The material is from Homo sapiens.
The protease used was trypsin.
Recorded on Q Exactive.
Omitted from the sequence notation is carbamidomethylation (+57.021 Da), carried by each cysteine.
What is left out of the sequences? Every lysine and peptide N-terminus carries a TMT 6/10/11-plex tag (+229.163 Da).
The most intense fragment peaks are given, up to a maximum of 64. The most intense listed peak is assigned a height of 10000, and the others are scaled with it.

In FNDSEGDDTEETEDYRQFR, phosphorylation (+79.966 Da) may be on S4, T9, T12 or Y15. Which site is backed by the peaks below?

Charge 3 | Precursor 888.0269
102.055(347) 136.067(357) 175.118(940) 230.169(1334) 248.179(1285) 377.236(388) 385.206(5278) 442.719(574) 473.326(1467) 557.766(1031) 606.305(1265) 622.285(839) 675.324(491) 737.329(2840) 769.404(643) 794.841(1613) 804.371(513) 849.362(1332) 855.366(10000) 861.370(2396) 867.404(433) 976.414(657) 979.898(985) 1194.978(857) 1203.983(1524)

It is S4, and not T9, that fits y11++ at 737.329 and y12++ at 794.841. Looking at y8++ at 557.766, y11++ at 737.329 and y12++ at 794.841, the match is with S4, not with T12. Putting the modification on S4 matches y5++ at 385.206, y11++ at 737.329 and y12++ at 794.841; putting it on Y15 does not. S4 bears the modification, and the peptide is FNDS(ph)EGDDTEETEDYRQFR.

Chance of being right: 0.99
Peak assignments: 175.118 y1, 769.404 y5, 385.206 y5++, 442.719 y6++, 557.766 y8++, 622.285 y9++, 737.329 y11++, 794.841 y12++, 377.236 b1, 606.305 b3, 867.404 y6-NH3, 979.898 y16-H3PO4++, 675.324 b4-H3PO4, 804.371 b5-H3PO4, 976.414 b7-H3PO4, 855.366 prec-H3PO4+++, 102.055 imm(E), 230.169 tag ion